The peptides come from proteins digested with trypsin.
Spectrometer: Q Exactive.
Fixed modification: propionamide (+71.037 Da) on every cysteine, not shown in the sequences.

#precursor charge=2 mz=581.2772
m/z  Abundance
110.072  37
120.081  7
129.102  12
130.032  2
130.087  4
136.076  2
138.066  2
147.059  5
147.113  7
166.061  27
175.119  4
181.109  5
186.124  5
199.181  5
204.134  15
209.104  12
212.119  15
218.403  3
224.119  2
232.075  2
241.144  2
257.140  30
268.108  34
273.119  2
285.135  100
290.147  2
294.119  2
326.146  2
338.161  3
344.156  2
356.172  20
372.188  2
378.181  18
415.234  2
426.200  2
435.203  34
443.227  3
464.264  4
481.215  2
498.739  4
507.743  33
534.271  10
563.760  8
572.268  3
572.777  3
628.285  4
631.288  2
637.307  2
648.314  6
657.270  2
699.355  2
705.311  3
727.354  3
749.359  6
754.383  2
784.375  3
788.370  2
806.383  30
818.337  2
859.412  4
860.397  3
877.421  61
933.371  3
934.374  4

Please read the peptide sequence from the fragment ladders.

With m/z 581.2772 and charge 2+, the precursor has a neutral mass of 1160.540 Da.

y series, C-terminal end first, starting from the mass of water plus a proton (19.018):
y1 147.113: +128.095 = K
y2 204.134: +57.021 = G
y3 378.181: +174.047 = C(+71.04)
y4 435.203: +57.022 = G
y5 534.271: +99.068 = V
y6 648.314: +114.043 = N
y7 749.359: +101.045 = T
y8 806.383: +57.024 = G
y9 877.421: +71.038 = A
Final y -> MH+: 284.13 = a gap that fits F + H (order open)

Reading from the N-terminal end, the b series starts at a proton (1.007):
b2 285.135: +284.128 = a gap that fits F + H (order open)
b3 356.172: +71.037 = A
b ion 628.285: +272.113 = a gap, not read here
b ion 727.354: +99.069 = V
b ion 784.375: +57.021 = G
Delta (MH+ - H2O - last b): 359.16 = a gap, not read here

The steps fix [284.128]AGTNVGCGK, where a mass stands for residues that they leave open.

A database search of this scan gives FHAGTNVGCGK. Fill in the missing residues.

284.128: FH, 284.127 by calculation
Calculated mass 1160.540 Da; observed 1160.540 Da.

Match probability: 99%
Marked peaks: 110.072: immonium H; 120.081: immonium F; 129.102: y1-H2O; 130.087: y1-NH3; 147.113: y1; 181.109: HA-CO internal; 186.124: y2-H2O; 204.134: y2; 209.104: HA internal; 232.075: GC internal; 257.140: a2; 273.119: GTN internal; 285.135: b2; 338.161: b3-H2O; 344.156: AGTN internal; 356.172: b3; 372.188: GTNV internal; 378.181: y3; 435.203: y4; 498.739: y10-H2O++; 507.743: y10++; 534.271: y5; 572.268: parent-H2O++; 628.285: b6; 631.288: y6-NH3; 648.314: y6; 699.355: a7; 727.354: b7; 749.359: y7; 784.375: b8; 788.370: y8-H2O; 806.383: y8; 859.412: y9-H2O; 860.397: y9-NH3; 877.421: y9